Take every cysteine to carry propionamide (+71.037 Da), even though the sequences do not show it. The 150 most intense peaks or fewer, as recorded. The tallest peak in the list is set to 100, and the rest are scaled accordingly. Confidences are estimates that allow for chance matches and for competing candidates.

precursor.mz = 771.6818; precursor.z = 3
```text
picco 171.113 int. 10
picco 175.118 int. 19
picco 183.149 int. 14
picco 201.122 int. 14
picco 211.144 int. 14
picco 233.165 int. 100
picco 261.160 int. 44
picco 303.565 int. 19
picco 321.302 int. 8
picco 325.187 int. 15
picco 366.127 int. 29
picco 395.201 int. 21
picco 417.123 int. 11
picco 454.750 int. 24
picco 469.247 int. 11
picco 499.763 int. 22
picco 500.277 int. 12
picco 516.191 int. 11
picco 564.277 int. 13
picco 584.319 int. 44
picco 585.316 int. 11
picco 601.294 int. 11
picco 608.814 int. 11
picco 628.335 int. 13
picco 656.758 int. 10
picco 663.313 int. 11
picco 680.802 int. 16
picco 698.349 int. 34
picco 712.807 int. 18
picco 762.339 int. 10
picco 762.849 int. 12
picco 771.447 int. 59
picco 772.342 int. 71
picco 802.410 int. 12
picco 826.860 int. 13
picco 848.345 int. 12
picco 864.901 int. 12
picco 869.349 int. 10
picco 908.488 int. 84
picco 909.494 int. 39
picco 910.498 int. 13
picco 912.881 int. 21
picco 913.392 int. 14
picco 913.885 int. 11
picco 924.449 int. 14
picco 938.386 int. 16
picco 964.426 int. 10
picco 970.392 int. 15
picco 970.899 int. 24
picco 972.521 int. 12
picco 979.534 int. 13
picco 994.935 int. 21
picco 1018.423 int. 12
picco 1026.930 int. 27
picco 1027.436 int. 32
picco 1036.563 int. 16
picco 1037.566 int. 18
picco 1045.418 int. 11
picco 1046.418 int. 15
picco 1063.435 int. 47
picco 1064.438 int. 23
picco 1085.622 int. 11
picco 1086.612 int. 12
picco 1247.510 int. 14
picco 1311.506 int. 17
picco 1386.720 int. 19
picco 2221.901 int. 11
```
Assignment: FLLDGDEVIM(ox)TGHCQGDGYR
Conf.: confident, 99%
Modifications: oxidation on M10
Calculated monoisotopic mass: 2312.0202 Da
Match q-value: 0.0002
Order not fixed by the main ion series: F1-L2, G5-D6, M10-T11, G12-H13, C14-D17, G18-Y19
Fragment assignments: 175.12: y1+; 233.17: a2+; 261.16: b2+; 395.20: y3+; 417.12: internal DGDE; 680.80: y12-CH4SO++; 712.81: y12++; 762.34: y13++; 826.86: y14++; 864.90: b15-H2O++; 869.35: y7+; 912.88: y16++; 970.39: y17++; 970.90: y17++ isotope; 994.94: y18-CH4SO++; 1018.42: y18-NH3++; 1026.93: y18++; 1027.44: y18++ isotope; 1045.42: y9-H2O+; 1046.42: y9-NH3+; 1063.44: y9+; 1064.44: y9+ isotope; 1247.51: y11-CH4SO+; 1311.51: y11+

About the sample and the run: Biological source: Bos taurus. Recorded for this sample: strain: German Holstein; material: kidney cortex and medulla; medium: total mixed ration, 15% crude protein. Enzymatic digestion was performed using trypsin. Spectra were acquired on Q Exactive HF.